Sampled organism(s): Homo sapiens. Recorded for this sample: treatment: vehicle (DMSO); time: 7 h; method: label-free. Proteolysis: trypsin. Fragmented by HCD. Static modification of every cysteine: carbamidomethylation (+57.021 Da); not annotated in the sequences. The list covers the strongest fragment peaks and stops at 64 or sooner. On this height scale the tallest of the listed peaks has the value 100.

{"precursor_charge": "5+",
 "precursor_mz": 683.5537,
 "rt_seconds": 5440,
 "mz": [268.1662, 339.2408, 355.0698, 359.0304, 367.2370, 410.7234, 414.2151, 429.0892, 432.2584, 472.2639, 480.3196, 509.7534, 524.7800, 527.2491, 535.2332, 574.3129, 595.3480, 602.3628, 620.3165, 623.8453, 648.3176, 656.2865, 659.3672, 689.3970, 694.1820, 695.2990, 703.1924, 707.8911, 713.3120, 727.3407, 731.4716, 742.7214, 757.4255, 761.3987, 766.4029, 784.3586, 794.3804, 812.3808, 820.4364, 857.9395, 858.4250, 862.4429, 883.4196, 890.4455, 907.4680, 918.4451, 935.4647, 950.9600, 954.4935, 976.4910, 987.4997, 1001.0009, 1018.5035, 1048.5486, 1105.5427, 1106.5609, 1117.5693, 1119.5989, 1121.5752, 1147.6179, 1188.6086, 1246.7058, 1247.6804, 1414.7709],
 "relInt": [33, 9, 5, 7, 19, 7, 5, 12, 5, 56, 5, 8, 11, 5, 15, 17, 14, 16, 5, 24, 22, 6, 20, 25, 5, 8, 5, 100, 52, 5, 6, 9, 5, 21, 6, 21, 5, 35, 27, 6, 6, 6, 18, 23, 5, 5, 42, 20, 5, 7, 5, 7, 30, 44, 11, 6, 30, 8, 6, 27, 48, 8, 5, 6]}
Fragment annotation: 432.2584 [y3 +REK] | 602.3628 [y5 +GL] | 689.3970 [y6 +S] | 820.4364 [y7 +M] | 410.7234 [y7++] | 935.4647 [y8 +D] | 1048.5486 [y9 +I] | 524.7800 [y9++] | 1147.6179 [y10 +V] | 574.3129 [y10++] | 623.8453 [y11++ +V] | 659.3672 [y12++ +A] | 1414.7709 [y13 +P] | 707.8911 [y13++] | 472.2639 [y13+++] | 757.4255 [y14++ +V] | 1001.0009 [y19++] | 742.7214 [y21+++ +PK] | 766.4029 [y22+++ +A] | 535.2332 [b4] | 648.3176 [b5 +L] | 761.3987 [b6 +L] | 890.4455 [b7 +E] | 1018.5035 [b8 +Q] | 509.7534 [b8++] | 1117.5693 [b9 +V] | 1188.6086 [b10 +A] | 857.9395 [b15++] | 950.9600 [b17++ +EG] | 918.4451 [y8-NH3] | 620.3165 [a5] | 862.4429 [a7] | 268.1662 [int(VAP)] | 367.2370 [int(VPAV)] | 414.2151 [int(YHL)] | 480.3196 [int(PAVVI)] | 527.2491 [int(PKGDE)] | 595.3480 [int(PAVVID)] | 656.2865 [int(PKGDEE)]
Top candidate: AYYHLLEQVAPKGDEEGVPAVVIDMSGLREK
P(correct): 99%
Modified residues: none; Elemental formula: C152H241N39O48S; Mass error: -0.5 ppm; Matched intensity: 75%; Backbone bonds with an ion: 20 of 30; Protein: Plastin-2 (LCP1, P13796); Location: 298-328; Precursor neutral mass: 3412.732 Da